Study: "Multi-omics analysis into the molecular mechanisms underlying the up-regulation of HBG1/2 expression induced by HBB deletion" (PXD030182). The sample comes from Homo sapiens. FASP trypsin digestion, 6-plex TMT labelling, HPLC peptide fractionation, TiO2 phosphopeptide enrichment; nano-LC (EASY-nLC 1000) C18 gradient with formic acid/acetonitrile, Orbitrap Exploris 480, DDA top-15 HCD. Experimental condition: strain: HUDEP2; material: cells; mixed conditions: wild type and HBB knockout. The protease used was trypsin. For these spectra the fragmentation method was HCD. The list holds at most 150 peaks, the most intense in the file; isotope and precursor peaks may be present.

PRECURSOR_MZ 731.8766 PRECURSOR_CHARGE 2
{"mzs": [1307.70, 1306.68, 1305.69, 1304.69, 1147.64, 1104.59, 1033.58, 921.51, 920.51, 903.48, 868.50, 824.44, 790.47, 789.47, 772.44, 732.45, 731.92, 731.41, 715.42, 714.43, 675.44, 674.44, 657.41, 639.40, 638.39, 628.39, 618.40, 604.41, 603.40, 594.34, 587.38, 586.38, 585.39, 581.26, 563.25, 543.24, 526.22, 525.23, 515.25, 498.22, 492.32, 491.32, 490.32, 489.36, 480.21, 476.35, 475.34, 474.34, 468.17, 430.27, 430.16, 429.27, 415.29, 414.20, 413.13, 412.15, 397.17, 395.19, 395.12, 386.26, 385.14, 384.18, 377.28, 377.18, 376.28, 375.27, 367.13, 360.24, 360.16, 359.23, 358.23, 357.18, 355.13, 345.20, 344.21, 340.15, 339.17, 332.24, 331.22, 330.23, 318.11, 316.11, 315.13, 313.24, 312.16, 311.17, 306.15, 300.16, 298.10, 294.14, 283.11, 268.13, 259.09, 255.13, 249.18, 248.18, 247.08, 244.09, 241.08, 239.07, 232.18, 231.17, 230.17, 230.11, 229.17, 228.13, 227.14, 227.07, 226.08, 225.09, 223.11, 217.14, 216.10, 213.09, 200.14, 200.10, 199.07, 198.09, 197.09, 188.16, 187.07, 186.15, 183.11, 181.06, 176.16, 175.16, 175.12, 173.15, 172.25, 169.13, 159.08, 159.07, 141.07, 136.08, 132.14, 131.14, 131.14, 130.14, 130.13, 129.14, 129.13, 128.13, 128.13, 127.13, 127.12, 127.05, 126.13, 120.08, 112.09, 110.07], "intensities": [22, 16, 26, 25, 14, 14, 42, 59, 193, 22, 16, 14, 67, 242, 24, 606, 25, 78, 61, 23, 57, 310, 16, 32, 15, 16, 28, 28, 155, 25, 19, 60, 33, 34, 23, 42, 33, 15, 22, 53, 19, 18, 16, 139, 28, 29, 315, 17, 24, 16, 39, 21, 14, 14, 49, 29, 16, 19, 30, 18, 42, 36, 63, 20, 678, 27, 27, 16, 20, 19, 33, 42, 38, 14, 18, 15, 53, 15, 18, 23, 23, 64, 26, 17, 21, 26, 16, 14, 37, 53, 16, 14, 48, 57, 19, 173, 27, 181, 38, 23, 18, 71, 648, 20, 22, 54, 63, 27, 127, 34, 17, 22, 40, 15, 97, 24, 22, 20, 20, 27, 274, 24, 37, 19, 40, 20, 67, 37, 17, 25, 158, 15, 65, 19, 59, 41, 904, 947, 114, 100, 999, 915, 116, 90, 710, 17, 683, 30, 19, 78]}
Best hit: GEENLMDAQVK[TMT6plex] - very high
Precursor error: +3.4 ppm
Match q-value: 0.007
Protein: T-complex protein 1 subunit theta (CCT8, P50990)
Location: 271-281
Protein's organism: Homo sapiens
Precursor neutral mass: 1461.739 Da
Order not shown by the fragments: G1-E2
Fragment assignments:
376.28 y1
475.34 y2
603.40 y3
674.44 y4
789.47 y5
920.51 y6
1033.58 y7
1147.64 y8
187.07 b2
316.11 b3
430.16 b4
543.24 b5
585.39 y3-H2O
586.38 y3-NH3
657.41 y4-NH3
772.44 y5-NH3
903.48 y6-NH3
298.10 b3-H2O
412.15 b4-H2O
413.13 b4-NH3
525.23 b5-H2O
526.22 b5-NH3
159.08 a2
515.25 a5
200.10 int. AQ
200.14 int. NL-CO
216.10 int. EN-CO
226.08 int. EN-H2O
228.13 int. NL
241.08 int. EE-H2O
244.09 int. EN
247.08 int. MD
259.09 int. EE
315.13 int. DAQ
318.11 int. MDA
339.17 int. ENL-H2O
357.18 int. ENL
360.16 int. LMD
414.20 int. DAQV
230.17 intact tag
126.13 reporter
127.12 reporter
127.13 reporter
128.13 reporter
128.13 reporter
129.13 reporter
129.14 reporter
130.13 reporter
130.14 reporter
131.14 reporter
131.14 reporter
132.14 reporter iso1
231.17 intact tag iso1
232.18 intact tag iso2
377.28 y1 iso1
476.35 y2 iso1
587.38 y3-NH3 iso1
604.41 y3 iso1
675.44 y4 iso1
790.47 y5 iso1
921.51 y6 iso1